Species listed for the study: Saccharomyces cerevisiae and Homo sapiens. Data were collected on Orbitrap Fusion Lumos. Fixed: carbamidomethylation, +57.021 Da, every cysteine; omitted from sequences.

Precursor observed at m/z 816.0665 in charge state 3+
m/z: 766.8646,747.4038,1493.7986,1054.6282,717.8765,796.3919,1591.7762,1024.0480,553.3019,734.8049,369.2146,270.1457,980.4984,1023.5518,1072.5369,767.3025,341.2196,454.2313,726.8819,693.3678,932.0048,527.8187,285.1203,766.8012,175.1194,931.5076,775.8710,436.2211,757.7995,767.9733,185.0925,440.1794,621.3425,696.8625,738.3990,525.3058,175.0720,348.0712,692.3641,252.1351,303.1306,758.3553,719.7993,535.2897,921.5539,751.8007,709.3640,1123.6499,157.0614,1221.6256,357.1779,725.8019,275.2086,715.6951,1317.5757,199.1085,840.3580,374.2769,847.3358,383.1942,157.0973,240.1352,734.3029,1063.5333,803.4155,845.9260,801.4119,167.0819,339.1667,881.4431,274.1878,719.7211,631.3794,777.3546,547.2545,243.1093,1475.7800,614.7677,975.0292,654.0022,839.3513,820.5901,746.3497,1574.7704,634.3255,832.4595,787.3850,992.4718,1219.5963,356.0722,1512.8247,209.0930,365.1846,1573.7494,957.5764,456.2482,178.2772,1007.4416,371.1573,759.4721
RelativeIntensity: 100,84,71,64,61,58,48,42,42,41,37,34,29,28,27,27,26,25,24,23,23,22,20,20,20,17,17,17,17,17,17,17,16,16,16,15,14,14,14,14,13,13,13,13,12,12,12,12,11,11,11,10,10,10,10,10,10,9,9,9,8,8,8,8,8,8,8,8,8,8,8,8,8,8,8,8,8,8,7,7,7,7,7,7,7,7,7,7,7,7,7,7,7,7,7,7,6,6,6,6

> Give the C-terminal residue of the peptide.
The residue is lysine (K).

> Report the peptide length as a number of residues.
Residues: 23.

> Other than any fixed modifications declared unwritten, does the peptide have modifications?
Yes, this peptide carries phosphorylation on S14.

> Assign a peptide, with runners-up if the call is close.
SSQPSPTAVPASDS(ph)PPTKQEVKK [95%]

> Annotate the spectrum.
ion	m/z
y(2)	275.2086
y(3)	374.2769
y(5)	631.3794
y(6)	759.4721
y(8)	957.5764
y(9)	1054.6282
y(9) 2+	527.8187
y(10)	1221.6256
y(14)	1591.7762
y(14) 2+	796.3919
y(15) 2+	845.9260
y(16) 2+	881.4431
y(18) 2+	980.4984
y(20) 2+	1072.5369
b(2)	175.0720
b(3)	303.1306
y(10)-H3PO4	1123.6499
y(14)-H3PO4	1493.7986
y(14)-H3PO4 2+	747.4038
y(14)-H2O 2+	787.3850
y(16)-H3PO4 2+	832.4595
y(18)-H3PO4 2+	931.5076
y(19)-H3PO4 2+	975.0292
y(20)-H3PO4 2+	1023.5518
y(20)-H2O 2+	1063.5333
b(2)-H2O	157.0614
b(3)-H2O	285.1203
int(PTA-H2O)	252.1351
int(PTA)	270.1457
int(QEV-H2O)	339.1667
int(QEV)	357.1779
int(PTAV)	369.2146
int(PASD)	371.1573
int(PSPT)	383.1942
int(PSPTA)	454.2313
int(PSPTAV)	553.3019
y(18)-H3PO4 2+ isotope	932.0048
y(20)-H3PO4 2+ isotope	1024.0480

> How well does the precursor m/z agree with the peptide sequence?
Referenced to the computed m/z of 816.0669, the error is -0.5 ppm.

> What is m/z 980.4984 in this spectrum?
m/z 980.4984 = y(18) 2+; the last 18 residues (PTAVPASDSPPTKQEVKK), charge 2+.